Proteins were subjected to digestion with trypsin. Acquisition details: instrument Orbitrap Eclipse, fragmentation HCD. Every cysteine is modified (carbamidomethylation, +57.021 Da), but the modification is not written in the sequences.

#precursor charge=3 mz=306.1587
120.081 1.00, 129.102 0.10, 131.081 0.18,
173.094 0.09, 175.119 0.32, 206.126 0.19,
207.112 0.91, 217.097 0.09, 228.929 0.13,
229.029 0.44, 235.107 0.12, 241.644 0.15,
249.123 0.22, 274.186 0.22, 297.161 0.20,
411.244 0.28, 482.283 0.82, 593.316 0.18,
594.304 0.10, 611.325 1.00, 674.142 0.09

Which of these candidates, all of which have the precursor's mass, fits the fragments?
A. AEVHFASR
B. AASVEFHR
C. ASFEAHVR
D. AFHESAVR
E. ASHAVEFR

It is C, ASFEAHVR. Matches among the b and y ions: 1 for A, 1 for B, 7 for C, 2 for D and 1 for E.

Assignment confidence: 0.99
Marked peaks:
120.08 → imm(F)
131.08 → a2
175.12 → y1
206.13 → y3^2+
207.11 → int(SF-CO)
217.10 → int(SF-H2O)
235.11 → int(SF)
241.64 → y4^2+
274.19 → y2
297.16 → y5-H2O^2+
411.24 → y3
482.28 → y4
593.32 → y5-H2O
594.30 → y5-NH3
611.33 → y5